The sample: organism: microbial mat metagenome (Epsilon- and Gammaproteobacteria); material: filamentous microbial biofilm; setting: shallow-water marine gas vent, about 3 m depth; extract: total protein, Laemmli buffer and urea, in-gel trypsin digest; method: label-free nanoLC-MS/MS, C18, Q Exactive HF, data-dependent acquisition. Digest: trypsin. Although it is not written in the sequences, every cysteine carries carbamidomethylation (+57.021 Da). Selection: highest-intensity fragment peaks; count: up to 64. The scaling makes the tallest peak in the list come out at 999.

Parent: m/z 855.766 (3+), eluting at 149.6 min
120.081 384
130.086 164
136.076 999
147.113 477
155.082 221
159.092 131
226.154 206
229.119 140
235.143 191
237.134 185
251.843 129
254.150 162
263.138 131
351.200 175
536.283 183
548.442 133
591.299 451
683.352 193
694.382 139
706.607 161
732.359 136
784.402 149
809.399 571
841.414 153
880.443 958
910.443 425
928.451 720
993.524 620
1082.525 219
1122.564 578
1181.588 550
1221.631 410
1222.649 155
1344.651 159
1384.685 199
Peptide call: HVAEVFTGSPGVYVELADTLEGFK
Posterior probability: 0.99
Molecular formula: C118H177N27O37
Measured neutral mass: 2564.276 Da
Cleavage: one end was not made by the enzyme
Stretches of unproven order: H1-V2, A3-V5, P10-G11, T19-E21, G22-F23
Ions assigned:
120.08	immonium F
130.09	y1-NH3
136.08	immonium Y
147.11	y1
155.08	int PG
229.12	int EV
235.14	int VY-CO
237.13	b2
254.15	int PGV
263.14	int VY
351.20	y3
536.28	b5
591.30	b12^2
683.35	b6
694.38	y6
784.40	b7
809.40	y7
841.41	b8
880.44	y8
910.44	b9-H2O
928.45	b9
993.52	y9
1082.53	b11
1122.56	y10
1181.59	b12
1221.63	y11
1344.65	b13
1384.69	y12